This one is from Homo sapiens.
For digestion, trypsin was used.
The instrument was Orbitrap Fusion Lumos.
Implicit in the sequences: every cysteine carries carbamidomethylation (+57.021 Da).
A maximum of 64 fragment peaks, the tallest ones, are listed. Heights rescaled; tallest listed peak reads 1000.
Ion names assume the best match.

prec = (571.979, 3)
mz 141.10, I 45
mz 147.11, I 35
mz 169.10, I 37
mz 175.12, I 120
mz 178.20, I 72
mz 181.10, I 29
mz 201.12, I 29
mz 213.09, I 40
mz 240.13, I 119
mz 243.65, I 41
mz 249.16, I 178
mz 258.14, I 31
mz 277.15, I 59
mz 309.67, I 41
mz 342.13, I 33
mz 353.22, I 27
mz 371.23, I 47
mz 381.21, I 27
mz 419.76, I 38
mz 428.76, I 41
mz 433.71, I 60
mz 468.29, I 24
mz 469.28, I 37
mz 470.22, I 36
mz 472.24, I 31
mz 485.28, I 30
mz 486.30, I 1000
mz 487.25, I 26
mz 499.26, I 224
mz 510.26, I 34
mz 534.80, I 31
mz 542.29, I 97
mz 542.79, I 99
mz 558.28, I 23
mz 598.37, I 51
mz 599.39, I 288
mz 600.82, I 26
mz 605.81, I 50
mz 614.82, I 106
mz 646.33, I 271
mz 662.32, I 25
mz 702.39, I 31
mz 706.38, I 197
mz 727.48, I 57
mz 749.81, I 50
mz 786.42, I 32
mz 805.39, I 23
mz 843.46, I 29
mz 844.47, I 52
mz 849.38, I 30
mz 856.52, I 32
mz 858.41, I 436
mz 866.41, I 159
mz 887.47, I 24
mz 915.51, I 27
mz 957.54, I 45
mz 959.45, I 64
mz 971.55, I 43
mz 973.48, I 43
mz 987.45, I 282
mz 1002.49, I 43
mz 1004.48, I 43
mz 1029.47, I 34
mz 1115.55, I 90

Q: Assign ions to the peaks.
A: 175.12 (y1 +R) | 486.30 (y4 +PTL) | 243.65 (y4^2) | 599.39 (y5 +I) | 727.48 (y6 +K) | 856.52 (y7 +E) | 428.76 (y7^2) | 971.55 (y8 +D) | 534.80 (y9^2 +P) | 499.26 (b4) | 646.33 (b5 +F) | 858.41 (b7 +PD) | 987.45 (b8 +E) | 1115.55 (b9 +K) | 558.28 (b9^2) | 614.82 (b10^2 +I) | 468.29 (y4-H2O) | 469.28 (y4-NH3) | 419.76 (y7-H2O^2) | 605.81 (b10-H2O^2) | 959.45 (a8) | 213.09 (int. PD) | 240.13 (int. EK-H2O) | 258.14 (int. EK) | 342.13 (int. PDE) | 353.22 (int. EKI-H2O) | 371.23 (int. EKI) | 470.22 (int. PDEK)

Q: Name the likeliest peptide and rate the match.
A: {"LRNDFPDEKIPTLR": "99%"}

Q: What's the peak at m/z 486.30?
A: m/z 486.30 is labelled y4, which refers to the last 4 residues (PTLR), charge 1+.

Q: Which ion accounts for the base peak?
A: Identity of m/z 486.30: y4 - the last 4 residues (PTLR), charge 1+.

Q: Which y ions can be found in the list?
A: y1, y4, y5, y6, y7, y8 and y9.

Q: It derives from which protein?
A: Glycerophosphodiester phosphodiesterase 1 (GDE1, Q9NZC3), residues 145 to 158.